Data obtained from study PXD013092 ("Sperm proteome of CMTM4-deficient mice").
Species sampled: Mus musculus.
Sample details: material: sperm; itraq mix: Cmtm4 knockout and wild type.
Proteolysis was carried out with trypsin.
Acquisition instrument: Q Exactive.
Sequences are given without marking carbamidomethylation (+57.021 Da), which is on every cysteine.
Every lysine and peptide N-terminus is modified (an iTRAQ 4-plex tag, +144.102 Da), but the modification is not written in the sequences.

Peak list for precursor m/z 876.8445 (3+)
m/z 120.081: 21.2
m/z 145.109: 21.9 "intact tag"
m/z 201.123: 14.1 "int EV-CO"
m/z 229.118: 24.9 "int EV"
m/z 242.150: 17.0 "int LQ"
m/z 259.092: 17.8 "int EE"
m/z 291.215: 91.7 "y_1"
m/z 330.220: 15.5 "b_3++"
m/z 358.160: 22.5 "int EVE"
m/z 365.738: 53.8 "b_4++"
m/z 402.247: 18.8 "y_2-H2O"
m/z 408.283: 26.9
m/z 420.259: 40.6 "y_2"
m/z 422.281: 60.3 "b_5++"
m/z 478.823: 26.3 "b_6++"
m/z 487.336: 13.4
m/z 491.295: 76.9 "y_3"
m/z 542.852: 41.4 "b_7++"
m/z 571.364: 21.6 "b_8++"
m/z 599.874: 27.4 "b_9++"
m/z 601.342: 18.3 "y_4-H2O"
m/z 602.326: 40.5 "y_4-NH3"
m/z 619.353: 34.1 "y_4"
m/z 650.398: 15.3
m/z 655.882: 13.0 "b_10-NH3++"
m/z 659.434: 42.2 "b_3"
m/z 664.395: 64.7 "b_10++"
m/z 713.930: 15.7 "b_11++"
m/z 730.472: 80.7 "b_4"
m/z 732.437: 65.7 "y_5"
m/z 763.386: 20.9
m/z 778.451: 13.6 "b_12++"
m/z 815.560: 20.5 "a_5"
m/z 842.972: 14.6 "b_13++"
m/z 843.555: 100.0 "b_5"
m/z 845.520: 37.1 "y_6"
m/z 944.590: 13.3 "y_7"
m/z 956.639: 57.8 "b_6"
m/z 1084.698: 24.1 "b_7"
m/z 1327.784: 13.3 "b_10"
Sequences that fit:
  KLEALLQGGEVEEVILQAEK, very high
Share of listed intensity explained: 93% | Bonds covered: 17 of 19 | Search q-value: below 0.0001 | Taxon: Mus musculus | Precursor neutral mass: 2627.512 Da